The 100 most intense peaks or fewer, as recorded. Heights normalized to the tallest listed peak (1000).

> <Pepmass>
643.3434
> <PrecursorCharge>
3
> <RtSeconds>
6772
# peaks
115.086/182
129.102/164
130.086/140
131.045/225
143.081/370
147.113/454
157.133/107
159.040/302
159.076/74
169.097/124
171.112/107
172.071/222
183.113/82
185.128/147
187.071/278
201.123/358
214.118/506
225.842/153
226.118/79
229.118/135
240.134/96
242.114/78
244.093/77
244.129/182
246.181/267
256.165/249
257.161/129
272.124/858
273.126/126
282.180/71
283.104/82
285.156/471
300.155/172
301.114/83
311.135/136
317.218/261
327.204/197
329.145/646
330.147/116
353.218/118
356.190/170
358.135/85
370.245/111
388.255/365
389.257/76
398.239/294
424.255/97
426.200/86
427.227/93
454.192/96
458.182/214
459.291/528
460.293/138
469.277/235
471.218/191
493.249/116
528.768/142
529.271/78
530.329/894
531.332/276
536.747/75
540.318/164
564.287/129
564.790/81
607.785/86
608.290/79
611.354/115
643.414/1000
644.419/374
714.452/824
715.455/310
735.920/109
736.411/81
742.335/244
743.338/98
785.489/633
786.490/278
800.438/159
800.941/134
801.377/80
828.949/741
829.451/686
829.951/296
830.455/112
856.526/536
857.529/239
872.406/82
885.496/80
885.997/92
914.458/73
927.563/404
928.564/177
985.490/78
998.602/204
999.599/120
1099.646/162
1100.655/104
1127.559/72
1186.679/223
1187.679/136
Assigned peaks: 115.086 int AA-28, 129.102 y1-18, 130.086 y1-17, 131.045 a1, 143.081 int AA, 147.113 y1, 157.133 int AL-28, 159.040 b1, 159.076 int GE-28, 171.112 int IG, 172.071 int GN, 183.113 int LS-18, 185.128 int AL, 187.071 int GE, 201.123 int LS, 214.118 int AAA, 244.093 int GEG, 244.129 a2, 246.181 y2, 256.165 int AAL, 272.124 b2, 273.126 b2+i, 283.104 int EGN-18, 285.156 int GNL, 300.155 int IGE, 301.114 int EGN, 311.135 b3-18, 317.218 y3, 327.204 int AAAL, 329.145 b3, 330.147 b3+i, 358.135 int GEGN, 370.245 y4-18, 388.255 y4, 389.257 y4+i, 459.291 y5, 460.293 y5+i, 530.329 y6, 531.332 y6+i, 714.452 y8, 715.455 y8+i, 735.920 y17^2, 742.335 b7, 743.338 b7+i, 785.489 y9, 786.490 y9+i, 800.438 y18^2, 800.941 y18^2+i, 828.949 y19^2, 829.451 y19^2+i, 829.951 y19^2+2i, 830.455 y19^2+3i, 856.526 y10, 857.529 y10+i, 885.496 y20^2, 885.997 y20^2+i, 927.563 y11, 928.564 y11+i, 998.602 y12, 999.599 y12+i, 1099.646 y13, 1100.655 y13+i, 1186.679 y14, 1187.679 y14+i
Possible sequences:
- (carb)-DIGEGNLSTAAAAALAAAAVK (0.70)

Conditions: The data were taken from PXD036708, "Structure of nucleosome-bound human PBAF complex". Material from Homo sapiens was analysed. The enzyme used for digestion was trypsin. Which instrument and fragmentation? Q Exactive and HCD.